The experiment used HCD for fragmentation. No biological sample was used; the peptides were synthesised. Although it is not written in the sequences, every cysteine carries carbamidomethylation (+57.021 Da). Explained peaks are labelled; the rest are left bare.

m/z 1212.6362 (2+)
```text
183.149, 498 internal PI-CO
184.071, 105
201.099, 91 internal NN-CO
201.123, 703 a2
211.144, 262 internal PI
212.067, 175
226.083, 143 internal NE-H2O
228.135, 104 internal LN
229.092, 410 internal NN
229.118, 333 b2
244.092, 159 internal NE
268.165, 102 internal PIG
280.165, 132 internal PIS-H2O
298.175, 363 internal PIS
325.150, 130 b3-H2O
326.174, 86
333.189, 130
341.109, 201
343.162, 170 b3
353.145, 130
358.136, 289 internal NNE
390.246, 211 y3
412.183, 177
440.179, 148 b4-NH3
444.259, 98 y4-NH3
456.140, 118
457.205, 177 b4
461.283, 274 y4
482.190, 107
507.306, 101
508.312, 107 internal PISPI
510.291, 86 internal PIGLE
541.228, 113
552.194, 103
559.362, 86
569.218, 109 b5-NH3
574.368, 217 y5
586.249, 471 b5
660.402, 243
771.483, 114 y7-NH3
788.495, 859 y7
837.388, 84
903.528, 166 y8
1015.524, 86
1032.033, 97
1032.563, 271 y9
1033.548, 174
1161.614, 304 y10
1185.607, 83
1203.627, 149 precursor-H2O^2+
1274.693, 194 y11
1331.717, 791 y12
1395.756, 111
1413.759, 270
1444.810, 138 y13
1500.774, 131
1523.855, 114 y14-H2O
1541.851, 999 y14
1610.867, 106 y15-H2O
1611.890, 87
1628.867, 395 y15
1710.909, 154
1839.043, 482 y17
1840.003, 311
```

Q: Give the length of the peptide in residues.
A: The peptide has 22 residues.

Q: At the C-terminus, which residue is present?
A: Lysine, symbol K.

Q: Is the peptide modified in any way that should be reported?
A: Nope.

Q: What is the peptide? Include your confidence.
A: DLNNEPISPIGLEEDTIIASRK (prob. 0.99)

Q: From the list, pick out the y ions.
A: y3, y4, y5, y7, y8, y9, y10, y11, y12, y13, y14, y15 and y17.

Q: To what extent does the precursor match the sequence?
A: The error is +1.4 ppm, given a calculated m/z of 1212.6345.

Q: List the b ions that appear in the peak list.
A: b2, b3, b4 and b5.